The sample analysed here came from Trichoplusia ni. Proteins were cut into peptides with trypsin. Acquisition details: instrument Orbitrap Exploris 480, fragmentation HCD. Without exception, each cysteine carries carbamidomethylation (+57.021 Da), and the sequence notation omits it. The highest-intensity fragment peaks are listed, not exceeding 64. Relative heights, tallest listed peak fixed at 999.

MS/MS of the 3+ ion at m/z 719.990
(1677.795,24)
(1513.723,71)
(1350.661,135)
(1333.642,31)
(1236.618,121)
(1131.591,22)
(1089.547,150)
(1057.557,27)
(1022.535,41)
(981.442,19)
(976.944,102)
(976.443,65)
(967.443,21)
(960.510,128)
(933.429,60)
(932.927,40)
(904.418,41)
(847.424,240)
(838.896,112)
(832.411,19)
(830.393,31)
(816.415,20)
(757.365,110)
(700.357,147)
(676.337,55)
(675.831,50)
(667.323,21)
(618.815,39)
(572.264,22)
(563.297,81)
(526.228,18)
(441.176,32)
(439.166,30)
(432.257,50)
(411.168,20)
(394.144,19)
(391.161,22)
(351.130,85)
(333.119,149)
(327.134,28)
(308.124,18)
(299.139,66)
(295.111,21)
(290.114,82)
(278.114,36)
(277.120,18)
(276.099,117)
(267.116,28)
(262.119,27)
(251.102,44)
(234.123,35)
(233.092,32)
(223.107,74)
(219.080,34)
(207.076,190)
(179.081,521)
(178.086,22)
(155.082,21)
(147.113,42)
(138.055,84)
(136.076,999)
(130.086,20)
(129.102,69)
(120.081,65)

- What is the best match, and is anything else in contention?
  [Carbamyl]-YSGMYYNFEIFHMREK
Confidence: good
Could also be: -

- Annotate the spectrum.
  imm F: 120.081
y1-H2O+: 129.102
y1-NH3+: 130.086
imm Y: 136.076
y1+: 147.113
a1+: 179.081
b1+: 207.076
internal-NF-CO: 234.123
internal-NF: 262.119
internal-MY-CO: 267.116
b2-H2O+: 276.099
internal-FE: 277.120
internal-YN: 278.114
internal-MY: 295.111
internal-YY-CO: 299.139
internal-YY: 327.134
b3-H2O+: 333.119
b3+: 351.130
internal-NFE: 391.161
y3+: 432.257
internal-SGMY: 439.166
internal-YYN: 441.176
y4+: 563.297
y9++: 618.815
y10-NH3++: 667.323
y10++: 675.831
y10++ isotope: 676.337
y5+: 700.357
y11++: 757.365
y6-NH3+: 830.393
y12++: 838.896
y6+: 847.424
y13++: 904.418
y14++: 932.927
y14++ isotope: 933.429
y7+: 960.510
y15-H2O++: 967.443
y15++: 976.443
y15++ isotope: 976.944
y8+: 1089.547
y9+: 1236.618
y10-NH3+: 1333.642
y10+: 1350.661
y11+: 1513.723

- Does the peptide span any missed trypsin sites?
  Yes; the enzyme missed 1, after R14.

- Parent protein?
  Eukaryotic translation initiation factor 3 subunit B (LOC113494682, A0A7E5VL21), residues 422 to 437.

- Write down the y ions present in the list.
  y1, y3, y4, y5, y6, y7, y8, y9, y10, y11, y12, y13, y14 and y15.

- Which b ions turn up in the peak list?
  b1 and b3.